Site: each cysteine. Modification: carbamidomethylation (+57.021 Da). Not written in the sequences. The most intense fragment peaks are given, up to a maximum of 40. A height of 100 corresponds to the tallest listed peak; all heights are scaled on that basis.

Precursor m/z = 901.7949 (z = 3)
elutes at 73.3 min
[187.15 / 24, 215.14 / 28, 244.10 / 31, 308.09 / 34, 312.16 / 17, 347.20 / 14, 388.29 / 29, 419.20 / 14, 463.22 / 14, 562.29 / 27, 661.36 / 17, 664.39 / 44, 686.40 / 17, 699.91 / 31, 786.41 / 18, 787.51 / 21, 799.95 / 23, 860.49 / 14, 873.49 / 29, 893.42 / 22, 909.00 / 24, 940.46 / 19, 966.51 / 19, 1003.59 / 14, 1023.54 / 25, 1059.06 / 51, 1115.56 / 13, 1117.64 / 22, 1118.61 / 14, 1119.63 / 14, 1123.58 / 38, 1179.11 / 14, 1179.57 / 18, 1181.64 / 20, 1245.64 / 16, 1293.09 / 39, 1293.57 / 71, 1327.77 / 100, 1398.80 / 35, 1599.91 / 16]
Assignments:
y_3 388.29
y_7 787.51
y_9 1003.59
y_10 1117.64
y_12 1327.77
y_12²⁺ 664.39
y_13 1398.80
y_13²⁺ 699.91
y_15²⁺ 799.95
y_16²⁺ 873.49
y_17²⁺ 909.00
y_18²⁺ 966.51
y_19²⁺ 1023.54
y_20²⁺ 1059.06
y_21²⁺ 1123.58
b_2 215.14
y_22-NH3²⁺ 1179.11
b_3-H2O 312.16
a_2 187.15
internal DQ 244.10
internal AFAE 419.20
Peptide: LTDQEANDAFAEAPINSEGKVDLKK
Match probability: 0.99
Modifications: none
Calculated mass: 2702.3399 Da
Precursor error: +8.5 ppm
Matched intensity: 60%
Stretches of unproven order: L1-T2, D3-Q4, A11-E12, P14-I15, S17-E18, G19-D22, L23-K25

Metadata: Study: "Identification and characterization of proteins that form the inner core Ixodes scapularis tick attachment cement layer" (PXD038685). Organisms in this study: Ixodes scapularis and Oryctolagus cuniculus. Conditions of this sample: extract: urea protein extract, trypsin digest. Proteins were proteolysed with trypsin. Run on Q Exactive HF.